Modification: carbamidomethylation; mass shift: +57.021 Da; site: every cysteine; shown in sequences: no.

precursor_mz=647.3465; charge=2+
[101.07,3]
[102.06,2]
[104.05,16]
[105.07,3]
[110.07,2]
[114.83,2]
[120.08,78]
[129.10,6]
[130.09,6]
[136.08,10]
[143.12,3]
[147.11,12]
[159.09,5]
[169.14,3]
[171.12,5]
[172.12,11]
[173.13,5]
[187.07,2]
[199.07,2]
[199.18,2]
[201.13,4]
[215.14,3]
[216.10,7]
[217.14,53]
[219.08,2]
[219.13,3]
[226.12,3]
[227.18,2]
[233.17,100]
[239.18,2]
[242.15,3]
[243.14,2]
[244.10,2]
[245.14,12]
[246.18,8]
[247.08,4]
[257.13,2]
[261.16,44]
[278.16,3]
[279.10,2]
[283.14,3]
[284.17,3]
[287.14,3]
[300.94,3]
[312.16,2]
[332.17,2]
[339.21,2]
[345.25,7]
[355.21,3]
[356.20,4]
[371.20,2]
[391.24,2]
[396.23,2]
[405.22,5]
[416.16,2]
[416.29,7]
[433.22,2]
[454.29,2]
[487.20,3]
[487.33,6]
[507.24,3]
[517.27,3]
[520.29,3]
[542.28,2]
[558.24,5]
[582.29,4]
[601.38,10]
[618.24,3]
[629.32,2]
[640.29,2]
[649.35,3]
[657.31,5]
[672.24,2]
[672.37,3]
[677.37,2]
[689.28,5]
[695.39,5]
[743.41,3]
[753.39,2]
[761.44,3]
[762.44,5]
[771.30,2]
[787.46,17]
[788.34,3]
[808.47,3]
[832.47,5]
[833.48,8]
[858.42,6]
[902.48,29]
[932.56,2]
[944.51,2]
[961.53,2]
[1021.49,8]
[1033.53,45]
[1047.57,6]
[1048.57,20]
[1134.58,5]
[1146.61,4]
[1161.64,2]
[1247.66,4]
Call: FLMDWNAAVVK
Confidence: confident
Next best: none
Modified residues: none; Cleavages seen: 10 of 10; From protein: Cardiolipin synthase (cls, A0AAW8R9I4); Species: Carnobacterium divergens; Residues whose order the peaks leave open: none
Annotated peaks:
  104.05 immonium M
  120.08 immonium F
  129.10 y1-18
  130.09 y1-17
  147.11 y1
  159.09 immonium W
  217.14 internal-LM-28
  219.08 internal-MD-28
  233.17 a2
  242.15 internal-AAV
  245.14 internal-LM
  246.18 y2
  247.08 internal-MD
  257.13 internal-NAA
  261.16 b2
  345.25 y3
  356.20 internal-NAAV
  416.16 internal-DWN
  416.29 y4
  487.20 internal-DWNA
  487.33 y5
  507.24 b4
  517.27 y9(2+)
  601.38 y6
  787.46 y7
  902.48 y8
  1033.53 y9
  1146.61 y10
Probable second peptide in the scan: LGEGPQIIIYDASMVAHK, 3+, precursor 648.02. Ions: b2 171.12, y3 355.21, y4 454.29, b6 582.29, b7 695.39, b8 808.47, y8 858.42, y9 1021.49, y10 1134.58, y11 1247.66

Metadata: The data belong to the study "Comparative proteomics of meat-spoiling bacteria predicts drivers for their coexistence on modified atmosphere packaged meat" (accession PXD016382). Sample details: material: bacterial cells; medium: meat simulation medium; time: exponential growth phase. Digested with trypsin. Fragmentation: HCD; instrument: Q Exactive HF-X.